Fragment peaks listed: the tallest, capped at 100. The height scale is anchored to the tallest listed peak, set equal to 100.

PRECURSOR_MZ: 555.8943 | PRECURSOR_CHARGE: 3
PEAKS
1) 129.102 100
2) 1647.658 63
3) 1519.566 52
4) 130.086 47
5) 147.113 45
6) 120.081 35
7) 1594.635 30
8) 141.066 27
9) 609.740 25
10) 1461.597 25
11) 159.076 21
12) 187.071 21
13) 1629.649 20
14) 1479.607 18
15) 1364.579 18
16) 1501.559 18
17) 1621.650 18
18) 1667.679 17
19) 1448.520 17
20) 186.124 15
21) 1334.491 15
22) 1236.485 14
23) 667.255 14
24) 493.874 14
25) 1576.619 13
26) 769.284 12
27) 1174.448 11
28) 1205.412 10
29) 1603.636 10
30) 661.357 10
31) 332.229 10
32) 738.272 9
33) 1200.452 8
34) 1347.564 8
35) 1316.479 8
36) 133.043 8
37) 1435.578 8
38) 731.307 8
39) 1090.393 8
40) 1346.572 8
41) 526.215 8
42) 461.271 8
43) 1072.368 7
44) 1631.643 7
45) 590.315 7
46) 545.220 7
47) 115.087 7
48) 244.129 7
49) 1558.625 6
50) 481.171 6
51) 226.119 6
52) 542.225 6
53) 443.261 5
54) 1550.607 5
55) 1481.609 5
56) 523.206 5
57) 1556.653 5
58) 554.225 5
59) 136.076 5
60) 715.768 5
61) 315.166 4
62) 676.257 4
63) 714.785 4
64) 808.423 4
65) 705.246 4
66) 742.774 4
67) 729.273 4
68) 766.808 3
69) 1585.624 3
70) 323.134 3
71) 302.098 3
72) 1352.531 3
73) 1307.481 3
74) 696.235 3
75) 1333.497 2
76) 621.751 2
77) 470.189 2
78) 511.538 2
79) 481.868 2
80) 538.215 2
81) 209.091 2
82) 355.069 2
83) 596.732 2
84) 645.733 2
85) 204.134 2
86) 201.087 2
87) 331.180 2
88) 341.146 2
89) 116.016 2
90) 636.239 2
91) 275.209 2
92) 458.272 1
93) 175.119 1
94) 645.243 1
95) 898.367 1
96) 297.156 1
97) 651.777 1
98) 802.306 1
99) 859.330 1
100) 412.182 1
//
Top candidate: ADDKETC(+57.02)FAEEGKK and a calcium ion in place of two protons (+37.947 Da), position not fixed by the fragments
Certainty: probable, 90%
Runners-up: none found
Source protein: Albumin (ALB, P02768) | Residues: 585-598 | Measured neutral mass: 1664.661 Da
Ion assignments:
immonium F	120.081
y1-H2O	129.102
y1-NH3	130.086
immonium C(cam)	133.043
y1	147.113
a2	159.076
int(GK)	186.124
b2	187.071
int(AE)	201.087
int(DK)	244.129
y2	275.209
int(EGK-H2O)	297.156
b3	302.098
int(EGK)	315.166
y6^2+	331.180
y3	332.229
b4-H2O	412.182
y4-H2O	443.261
y4	461.271
y12^3+	493.874
y5	590.315
y10-H2O^2+	609.740
y6	661.357
b12^2+	696.235
y12-H2O^2+	731.307
y7	808.423
b10	1205.412
y10	1236.485
y11-H2O	1346.572
y11-NH3	1347.564
y11	1364.579
y12-H2O	1461.597
y12	1479.607
b13-H2O	1501.559
b13	1519.566
y13-H2O	1576.619
y13	1594.635

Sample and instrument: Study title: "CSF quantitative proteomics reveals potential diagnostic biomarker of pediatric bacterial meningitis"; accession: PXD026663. Species sampled: Homo sapiens. Label-free proteomics of cerebrospinal fluid from children with bacterial meningitis, viral meningitis and non-infected hospital controls. The aim is to find proteins that distinguish bacterial meningitis from the other groups as diagnostic biomarkers. Recorded for this sample: material: cerebrospinal fluid. For digestion, trypsin was used. Instrument | Q Exactive. These are deconvoluted peaks, so an ion of higher charge, the precursor included, can appear at its 1+ m/z.